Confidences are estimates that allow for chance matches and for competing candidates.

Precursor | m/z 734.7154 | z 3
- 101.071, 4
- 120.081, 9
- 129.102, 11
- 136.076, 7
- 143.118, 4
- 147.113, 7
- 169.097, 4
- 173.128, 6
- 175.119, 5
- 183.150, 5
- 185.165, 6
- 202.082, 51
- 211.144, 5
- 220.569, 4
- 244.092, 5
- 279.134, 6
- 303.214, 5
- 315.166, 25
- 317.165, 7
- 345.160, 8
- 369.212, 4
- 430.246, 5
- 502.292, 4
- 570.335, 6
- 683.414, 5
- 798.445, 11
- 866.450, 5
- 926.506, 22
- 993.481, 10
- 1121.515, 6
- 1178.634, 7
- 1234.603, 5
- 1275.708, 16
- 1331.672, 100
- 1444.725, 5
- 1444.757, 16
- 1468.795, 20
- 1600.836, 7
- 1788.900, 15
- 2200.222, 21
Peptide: SNLVGMGVLPLQFENGQDRK
Probability correct: 99%
PTMs: none
Precursor mass error: -0.9 ppm
Bond coverage: 12 of 19
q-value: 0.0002
Peak identities: 101.071 immonium Q | 120.081 immonium F | 129.102 y1-H2O | 147.113 y1 | 183.150 int(LP-CO) | 202.082 b2 | 211.144 int(LP) | 244.092 int(EN) | 303.214 y2 | 315.166 b3 | 345.160 int(VGMG) | 866.450 y15 2+ | 993.481 y8 | 1121.515 y9 | 1234.603 y10 | 1331.672 y11 | 1444.757 y12 | 1600.836 y14 | 1788.900 y16

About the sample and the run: Digestion was done with trypsin. Where isotope peaks gave a fragment's charge, it was converted to its singly charged m/z.